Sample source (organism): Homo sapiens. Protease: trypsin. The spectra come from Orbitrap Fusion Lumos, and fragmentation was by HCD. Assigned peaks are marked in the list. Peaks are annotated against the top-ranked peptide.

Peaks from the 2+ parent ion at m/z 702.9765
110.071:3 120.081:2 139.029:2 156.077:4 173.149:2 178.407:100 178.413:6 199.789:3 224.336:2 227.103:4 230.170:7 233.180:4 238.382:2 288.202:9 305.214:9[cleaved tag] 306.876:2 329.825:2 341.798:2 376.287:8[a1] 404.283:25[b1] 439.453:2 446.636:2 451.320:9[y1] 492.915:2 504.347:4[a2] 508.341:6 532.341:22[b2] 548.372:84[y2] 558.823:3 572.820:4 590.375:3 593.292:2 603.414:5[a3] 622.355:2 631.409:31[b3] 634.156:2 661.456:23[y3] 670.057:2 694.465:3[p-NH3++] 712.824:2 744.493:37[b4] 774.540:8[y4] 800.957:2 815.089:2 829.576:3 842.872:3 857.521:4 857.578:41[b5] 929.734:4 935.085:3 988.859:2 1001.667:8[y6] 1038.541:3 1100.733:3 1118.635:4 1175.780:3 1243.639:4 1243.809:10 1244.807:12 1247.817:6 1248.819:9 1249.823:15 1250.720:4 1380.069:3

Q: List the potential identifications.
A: (tmtpro)-VQVILPK(tmtpro)
ID confidence: very high
Also possible: none found

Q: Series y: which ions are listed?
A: y1, y2, y3, y4 and y6.

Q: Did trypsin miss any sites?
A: No.

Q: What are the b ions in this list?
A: b1, b2, b3, b4 and b5.

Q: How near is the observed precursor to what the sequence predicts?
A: The m/z should be 702.9753 in theory, so the error is +1.7 ppm.